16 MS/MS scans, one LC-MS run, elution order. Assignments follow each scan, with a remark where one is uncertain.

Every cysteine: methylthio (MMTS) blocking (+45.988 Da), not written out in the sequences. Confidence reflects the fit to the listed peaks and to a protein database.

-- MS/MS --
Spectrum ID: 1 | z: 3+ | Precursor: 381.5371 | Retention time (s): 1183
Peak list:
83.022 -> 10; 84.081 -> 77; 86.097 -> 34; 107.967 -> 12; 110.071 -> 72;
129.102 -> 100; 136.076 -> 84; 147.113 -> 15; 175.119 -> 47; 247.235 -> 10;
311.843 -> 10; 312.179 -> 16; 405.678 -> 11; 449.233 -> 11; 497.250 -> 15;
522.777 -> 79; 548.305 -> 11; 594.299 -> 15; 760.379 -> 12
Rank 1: no reliable match
Observed mass: 1141.589 Da

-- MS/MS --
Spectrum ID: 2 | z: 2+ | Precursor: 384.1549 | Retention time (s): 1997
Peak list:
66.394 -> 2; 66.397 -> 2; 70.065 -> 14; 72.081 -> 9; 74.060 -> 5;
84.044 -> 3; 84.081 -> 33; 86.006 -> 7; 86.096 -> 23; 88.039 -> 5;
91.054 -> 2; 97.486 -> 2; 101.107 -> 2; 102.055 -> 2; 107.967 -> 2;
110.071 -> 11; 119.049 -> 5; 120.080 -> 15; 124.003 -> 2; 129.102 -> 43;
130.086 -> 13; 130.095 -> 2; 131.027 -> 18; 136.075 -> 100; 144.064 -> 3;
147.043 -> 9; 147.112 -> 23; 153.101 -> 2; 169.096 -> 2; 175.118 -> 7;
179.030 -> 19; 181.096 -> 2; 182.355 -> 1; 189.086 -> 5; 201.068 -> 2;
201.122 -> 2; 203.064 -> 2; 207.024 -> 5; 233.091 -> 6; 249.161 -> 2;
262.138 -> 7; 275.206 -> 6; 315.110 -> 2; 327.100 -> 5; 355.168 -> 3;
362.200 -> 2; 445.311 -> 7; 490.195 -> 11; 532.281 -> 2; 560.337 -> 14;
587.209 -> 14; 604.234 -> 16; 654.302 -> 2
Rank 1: none found
Observed mass: 766.295 Da

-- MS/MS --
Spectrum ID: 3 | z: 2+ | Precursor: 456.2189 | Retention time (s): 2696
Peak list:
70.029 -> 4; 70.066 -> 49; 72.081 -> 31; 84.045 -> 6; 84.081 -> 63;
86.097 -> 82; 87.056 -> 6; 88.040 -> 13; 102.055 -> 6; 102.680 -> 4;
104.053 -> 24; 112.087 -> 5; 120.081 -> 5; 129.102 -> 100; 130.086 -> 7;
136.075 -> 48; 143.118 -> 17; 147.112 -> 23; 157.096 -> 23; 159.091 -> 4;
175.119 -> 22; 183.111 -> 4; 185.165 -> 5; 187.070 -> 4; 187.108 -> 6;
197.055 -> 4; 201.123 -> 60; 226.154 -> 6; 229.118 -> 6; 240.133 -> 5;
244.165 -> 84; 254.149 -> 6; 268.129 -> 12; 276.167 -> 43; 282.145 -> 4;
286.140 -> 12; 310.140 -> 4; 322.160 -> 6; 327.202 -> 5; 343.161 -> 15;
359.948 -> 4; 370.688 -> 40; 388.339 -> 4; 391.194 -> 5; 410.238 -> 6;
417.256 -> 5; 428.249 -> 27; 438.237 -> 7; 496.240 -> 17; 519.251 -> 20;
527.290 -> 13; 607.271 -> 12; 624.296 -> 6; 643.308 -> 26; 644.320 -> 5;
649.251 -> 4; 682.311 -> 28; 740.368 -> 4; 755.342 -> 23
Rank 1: GVMQGYEK
Confidence in the match: likely
Observed mass: 910.423 Da
Explained peaks: 72.081 [imm(V)], 84.045 [imm(E-H2O)], 84.081 [imm(K-NH3)], 102.055 [imm(E)], 104.053 [imm(M)], 129.102 [a2], 130.086 [y1-NH3], 136.075 [imm(Y)], 147.112 [y1], 157.096 [b2], 496.240 [y4], 607.271 [y5-NH3], 624.296 [y5], 755.342 [y6]

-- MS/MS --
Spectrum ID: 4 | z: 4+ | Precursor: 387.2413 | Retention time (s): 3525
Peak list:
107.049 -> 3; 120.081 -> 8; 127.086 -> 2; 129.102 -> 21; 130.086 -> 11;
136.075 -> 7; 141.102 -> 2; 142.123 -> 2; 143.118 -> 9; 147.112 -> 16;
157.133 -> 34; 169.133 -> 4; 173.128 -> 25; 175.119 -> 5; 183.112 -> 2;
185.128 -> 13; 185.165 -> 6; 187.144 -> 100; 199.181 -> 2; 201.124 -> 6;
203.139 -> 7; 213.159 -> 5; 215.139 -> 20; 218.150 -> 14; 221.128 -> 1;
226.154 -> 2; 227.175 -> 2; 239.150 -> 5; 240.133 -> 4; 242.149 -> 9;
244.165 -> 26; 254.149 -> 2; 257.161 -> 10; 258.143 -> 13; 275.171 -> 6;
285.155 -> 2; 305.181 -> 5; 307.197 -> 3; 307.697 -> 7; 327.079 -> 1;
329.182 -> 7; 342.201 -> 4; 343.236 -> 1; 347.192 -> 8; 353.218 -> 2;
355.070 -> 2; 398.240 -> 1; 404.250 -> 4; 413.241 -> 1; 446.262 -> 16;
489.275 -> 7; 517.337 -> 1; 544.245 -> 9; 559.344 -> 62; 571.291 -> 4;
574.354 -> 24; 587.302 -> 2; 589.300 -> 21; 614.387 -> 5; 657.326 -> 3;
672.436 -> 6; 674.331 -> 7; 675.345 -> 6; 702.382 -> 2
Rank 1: unidentified
Observed mass: 1544.936 Da

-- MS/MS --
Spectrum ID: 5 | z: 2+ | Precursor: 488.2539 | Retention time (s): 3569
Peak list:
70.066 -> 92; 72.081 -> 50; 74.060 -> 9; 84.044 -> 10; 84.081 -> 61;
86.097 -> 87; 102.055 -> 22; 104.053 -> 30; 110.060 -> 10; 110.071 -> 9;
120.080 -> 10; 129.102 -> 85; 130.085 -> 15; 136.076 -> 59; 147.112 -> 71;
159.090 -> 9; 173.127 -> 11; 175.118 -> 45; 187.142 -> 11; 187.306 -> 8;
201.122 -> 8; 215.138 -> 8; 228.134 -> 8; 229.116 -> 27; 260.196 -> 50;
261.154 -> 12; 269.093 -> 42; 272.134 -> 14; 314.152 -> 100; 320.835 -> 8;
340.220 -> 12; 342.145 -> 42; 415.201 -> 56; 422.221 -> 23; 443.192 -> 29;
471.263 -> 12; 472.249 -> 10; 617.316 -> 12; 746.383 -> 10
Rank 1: no reliable match
Observed mass: 974.493 Da

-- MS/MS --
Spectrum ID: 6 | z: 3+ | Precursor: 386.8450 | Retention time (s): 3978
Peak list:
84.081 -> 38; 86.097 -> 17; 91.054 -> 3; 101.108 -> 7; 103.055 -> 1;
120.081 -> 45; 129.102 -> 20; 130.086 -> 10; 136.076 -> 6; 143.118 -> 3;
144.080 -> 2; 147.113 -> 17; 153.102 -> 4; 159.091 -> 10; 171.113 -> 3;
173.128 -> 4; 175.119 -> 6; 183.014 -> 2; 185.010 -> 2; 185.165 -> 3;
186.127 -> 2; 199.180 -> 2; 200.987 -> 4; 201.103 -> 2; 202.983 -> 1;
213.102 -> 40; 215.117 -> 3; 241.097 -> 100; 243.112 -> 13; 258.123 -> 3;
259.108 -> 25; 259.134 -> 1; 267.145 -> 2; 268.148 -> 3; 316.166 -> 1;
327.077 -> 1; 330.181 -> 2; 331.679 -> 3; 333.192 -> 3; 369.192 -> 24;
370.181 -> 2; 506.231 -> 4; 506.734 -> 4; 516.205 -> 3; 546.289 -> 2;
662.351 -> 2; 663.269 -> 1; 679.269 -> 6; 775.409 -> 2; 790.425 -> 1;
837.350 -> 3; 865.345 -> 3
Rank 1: FDRDEYWK
Confidence in the match: likely
Observed mass: 1157.513 Da
Explained peaks: 84.081 [imm(K-NH3)], 101.108 [imm(K)], 120.081 [imm(F)], 129.102 [y1-H2O], 130.086 [y1-NH3], 136.076 [imm(Y)], 147.113 [y1], 159.091 [imm(W)], 201.103 [b3-H2O++], 259.108 [b4-NH3++], 316.166 [y2-NH3], 333.192 [y2], 506.231 [y7++], 506.734 [y7++ 13C], 516.205 [int. DRDE], 663.269 [b5]

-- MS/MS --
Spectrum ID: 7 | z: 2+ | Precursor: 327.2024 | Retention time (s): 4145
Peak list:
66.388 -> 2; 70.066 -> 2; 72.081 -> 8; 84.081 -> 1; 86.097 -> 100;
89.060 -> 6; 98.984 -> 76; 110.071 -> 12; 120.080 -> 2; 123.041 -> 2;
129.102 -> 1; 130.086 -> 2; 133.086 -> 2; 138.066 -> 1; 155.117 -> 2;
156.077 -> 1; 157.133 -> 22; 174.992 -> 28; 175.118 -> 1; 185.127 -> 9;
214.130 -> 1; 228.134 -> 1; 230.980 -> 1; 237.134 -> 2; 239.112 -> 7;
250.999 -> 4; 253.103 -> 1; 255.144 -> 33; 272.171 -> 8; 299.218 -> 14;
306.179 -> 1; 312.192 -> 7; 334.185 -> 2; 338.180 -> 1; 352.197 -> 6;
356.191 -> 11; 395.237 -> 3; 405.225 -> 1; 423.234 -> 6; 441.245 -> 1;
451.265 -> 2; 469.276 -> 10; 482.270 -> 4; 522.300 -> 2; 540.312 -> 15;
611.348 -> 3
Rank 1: no reliable match
Observed mass: 652.390 Da

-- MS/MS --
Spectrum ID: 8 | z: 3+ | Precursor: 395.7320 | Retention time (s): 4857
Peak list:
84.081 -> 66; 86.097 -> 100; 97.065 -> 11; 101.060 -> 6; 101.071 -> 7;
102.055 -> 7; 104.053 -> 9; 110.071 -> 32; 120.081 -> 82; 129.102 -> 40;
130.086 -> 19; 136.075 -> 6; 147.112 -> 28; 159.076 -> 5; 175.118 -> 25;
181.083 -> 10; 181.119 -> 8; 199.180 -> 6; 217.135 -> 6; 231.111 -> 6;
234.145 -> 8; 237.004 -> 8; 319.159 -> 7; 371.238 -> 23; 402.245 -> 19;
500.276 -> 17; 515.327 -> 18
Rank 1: unknown
Observed mass: 1184.174 Da

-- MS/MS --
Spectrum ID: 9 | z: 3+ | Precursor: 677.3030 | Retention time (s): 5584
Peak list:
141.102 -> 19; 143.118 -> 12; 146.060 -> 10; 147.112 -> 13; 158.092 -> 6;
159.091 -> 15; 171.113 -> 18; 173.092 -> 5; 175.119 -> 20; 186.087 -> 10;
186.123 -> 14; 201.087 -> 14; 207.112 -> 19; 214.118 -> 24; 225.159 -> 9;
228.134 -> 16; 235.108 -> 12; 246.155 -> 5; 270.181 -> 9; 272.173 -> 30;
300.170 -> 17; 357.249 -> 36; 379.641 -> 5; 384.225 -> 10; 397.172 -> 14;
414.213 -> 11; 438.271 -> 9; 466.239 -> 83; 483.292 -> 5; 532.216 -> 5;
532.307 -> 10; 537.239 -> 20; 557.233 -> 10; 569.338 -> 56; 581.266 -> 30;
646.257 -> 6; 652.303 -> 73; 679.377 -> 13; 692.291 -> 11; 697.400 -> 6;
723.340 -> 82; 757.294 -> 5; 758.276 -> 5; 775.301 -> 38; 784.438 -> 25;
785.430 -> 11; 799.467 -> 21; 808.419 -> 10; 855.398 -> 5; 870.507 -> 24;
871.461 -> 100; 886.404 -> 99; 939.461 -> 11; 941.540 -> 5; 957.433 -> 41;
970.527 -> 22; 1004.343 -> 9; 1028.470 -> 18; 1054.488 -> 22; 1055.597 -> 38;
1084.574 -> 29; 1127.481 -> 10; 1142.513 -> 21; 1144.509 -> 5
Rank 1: none found
Observed mass: 2028.887 Da

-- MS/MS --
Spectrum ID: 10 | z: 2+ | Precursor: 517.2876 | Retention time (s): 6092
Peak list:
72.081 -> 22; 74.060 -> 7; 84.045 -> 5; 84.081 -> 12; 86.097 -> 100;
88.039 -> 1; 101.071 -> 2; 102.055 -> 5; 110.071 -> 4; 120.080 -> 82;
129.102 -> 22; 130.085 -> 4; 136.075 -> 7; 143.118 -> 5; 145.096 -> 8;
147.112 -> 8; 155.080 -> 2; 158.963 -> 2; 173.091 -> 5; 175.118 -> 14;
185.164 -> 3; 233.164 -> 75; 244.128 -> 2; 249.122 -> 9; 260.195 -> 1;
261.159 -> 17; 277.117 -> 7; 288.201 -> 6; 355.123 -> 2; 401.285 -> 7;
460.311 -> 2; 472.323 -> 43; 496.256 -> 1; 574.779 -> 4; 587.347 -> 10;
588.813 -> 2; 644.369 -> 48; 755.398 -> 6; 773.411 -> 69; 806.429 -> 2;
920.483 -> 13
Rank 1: IFEQGQALK
Confidence in the match: likely
Close rivals: IFEGQQALK (long shot)
Observed mass: 1032.561 Da
Explained peaks under the best match: 84.045 [imm(E-H2O)], 84.081 [imm(K-NH3)], 86.097 [imm(L/I)], 101.071 [imm(Q)], 102.055 [imm(E)], 120.080 [imm(F)], 129.102 [y1-H2O], 130.085 [y1-NH3], 147.112 [y1], 233.164 [a2], 249.122 [int. FE-CO], 260.195 [y2], 261.159 [b2], 277.117 [int. FE], 644.369 [y6], 755.398 [y7-H2O], 773.411 [y7], 920.483 [y8]

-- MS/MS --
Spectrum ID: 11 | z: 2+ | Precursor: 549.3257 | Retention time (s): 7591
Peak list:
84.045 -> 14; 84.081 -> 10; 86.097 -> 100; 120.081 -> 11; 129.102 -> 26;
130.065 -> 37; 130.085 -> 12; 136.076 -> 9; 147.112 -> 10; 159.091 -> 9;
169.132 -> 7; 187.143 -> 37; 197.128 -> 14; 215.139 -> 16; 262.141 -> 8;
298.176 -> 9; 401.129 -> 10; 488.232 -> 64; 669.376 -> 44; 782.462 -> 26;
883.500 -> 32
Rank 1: unidentified
Observed mass: 1096.637 Da

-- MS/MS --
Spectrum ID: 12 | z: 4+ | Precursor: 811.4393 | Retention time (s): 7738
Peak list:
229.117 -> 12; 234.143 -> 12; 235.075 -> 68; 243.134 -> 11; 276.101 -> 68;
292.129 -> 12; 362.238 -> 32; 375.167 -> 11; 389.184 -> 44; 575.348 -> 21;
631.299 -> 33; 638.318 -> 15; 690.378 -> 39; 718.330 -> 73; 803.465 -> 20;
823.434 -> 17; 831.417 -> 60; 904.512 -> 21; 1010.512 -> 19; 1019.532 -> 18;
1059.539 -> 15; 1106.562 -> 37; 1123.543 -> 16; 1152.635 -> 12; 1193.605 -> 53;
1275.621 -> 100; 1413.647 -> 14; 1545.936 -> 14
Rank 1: unidentified
Observed mass: 3241.728 Da

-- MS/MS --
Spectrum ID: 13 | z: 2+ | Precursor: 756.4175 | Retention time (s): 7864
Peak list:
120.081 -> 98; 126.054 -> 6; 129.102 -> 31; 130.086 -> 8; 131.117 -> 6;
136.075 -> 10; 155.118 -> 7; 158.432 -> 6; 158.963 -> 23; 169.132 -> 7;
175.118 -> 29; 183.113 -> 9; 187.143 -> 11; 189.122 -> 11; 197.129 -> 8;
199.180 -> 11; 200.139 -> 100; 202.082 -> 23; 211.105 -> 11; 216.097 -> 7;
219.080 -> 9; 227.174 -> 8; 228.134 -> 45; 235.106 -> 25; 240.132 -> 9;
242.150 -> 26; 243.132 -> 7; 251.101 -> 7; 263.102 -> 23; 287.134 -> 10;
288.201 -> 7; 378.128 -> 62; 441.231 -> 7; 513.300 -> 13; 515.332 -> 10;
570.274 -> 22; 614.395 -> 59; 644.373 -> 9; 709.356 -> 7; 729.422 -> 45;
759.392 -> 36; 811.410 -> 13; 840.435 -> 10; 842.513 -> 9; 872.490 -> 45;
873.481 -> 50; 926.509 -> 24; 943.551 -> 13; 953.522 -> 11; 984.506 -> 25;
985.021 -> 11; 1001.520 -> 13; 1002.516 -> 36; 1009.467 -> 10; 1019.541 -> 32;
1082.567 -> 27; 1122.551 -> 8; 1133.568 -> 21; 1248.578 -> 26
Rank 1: no confident match
Observed mass: 1510.820 Da

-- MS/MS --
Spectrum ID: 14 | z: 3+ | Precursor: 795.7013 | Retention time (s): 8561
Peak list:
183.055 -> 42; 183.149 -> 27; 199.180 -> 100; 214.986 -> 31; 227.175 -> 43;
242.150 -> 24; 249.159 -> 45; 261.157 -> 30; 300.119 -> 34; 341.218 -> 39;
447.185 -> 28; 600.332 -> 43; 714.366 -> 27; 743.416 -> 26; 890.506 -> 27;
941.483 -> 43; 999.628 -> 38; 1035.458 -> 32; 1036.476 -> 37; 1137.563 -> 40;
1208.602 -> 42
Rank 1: unknown
Observed mass: 2384.082 Da

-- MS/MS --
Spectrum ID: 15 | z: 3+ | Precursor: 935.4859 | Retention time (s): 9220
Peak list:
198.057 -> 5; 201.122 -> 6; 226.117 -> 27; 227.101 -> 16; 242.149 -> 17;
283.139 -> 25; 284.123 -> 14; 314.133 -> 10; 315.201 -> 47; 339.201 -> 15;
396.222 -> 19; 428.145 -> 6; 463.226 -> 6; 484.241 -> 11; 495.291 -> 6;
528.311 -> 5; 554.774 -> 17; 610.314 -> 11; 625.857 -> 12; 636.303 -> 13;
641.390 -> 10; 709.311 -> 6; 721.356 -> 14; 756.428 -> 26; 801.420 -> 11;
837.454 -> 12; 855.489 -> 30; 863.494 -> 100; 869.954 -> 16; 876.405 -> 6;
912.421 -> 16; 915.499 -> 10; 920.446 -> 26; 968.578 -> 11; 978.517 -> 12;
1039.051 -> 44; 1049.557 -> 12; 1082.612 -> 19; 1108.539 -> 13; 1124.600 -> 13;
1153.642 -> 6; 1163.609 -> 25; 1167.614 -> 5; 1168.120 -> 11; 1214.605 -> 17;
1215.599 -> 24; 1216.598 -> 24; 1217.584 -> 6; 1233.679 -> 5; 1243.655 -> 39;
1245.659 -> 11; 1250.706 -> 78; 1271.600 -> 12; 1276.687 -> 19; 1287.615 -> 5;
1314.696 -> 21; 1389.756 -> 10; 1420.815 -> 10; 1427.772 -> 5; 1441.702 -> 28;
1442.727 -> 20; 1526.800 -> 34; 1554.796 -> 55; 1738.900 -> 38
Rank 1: no reliable match
Observed mass: 2803.436 Da

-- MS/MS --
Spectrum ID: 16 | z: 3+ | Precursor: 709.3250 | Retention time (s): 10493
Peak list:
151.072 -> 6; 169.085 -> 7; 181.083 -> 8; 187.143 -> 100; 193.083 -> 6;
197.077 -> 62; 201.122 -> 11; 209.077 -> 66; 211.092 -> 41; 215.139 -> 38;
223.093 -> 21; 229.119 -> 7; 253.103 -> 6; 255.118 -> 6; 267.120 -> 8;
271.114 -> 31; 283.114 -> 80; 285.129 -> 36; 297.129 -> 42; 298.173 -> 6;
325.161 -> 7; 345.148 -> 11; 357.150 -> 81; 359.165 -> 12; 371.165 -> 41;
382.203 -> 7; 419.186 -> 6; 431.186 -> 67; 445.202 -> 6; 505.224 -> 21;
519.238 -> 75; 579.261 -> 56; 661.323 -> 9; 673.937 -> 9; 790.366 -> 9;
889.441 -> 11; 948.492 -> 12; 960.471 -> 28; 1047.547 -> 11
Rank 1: unidentified
Observed mass: 2124.953 Da

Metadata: Origin (species): Saccharomyces cerevisiae. Recorded for this sample: material: whole cell lysate, affinity pulldown eluate; medium: YPD; time: mid-exponential phase. The enzyme used for digestion was trypsin. Instrument for these spectra: Q Exactive.